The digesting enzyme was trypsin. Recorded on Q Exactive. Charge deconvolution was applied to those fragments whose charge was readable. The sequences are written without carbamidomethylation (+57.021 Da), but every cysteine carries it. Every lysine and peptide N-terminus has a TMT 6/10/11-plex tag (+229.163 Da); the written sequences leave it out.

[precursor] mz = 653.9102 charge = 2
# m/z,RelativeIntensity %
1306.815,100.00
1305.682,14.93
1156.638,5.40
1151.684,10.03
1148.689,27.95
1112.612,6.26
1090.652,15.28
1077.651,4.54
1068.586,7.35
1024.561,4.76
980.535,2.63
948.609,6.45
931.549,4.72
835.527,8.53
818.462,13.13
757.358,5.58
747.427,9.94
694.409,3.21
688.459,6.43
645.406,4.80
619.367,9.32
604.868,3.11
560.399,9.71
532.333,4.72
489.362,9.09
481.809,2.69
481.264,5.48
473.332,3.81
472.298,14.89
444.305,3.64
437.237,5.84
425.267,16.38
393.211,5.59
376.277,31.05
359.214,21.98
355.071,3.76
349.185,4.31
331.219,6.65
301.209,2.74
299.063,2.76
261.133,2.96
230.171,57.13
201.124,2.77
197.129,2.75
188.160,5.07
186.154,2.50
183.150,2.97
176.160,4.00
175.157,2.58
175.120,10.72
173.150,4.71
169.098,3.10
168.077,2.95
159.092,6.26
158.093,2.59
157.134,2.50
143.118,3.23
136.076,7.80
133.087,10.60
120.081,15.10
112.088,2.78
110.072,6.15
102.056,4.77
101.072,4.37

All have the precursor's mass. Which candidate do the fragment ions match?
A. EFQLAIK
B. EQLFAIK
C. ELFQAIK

C, peptide ELFQAIK. Matched b and y ions: 8 for A, 8 for B and 12 for C.

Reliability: 99%
Assignments: 376.28 y1+, 489.36 y2+, 560.40 y3+, 688.46 y4+, 835.53 y5+, 948.61 y6+, 359.21 b1+, 472.30 b2+, 619.37 b3+, 747.43 b4+, 818.46 b5+, 931.55 b6+, 331.22 a1+, 444.31 a2+, 1306.82 precursor+, 101.07 Imm-Q, 102.06 Imm-E, 120.08 Imm-F, 230.17 tag ion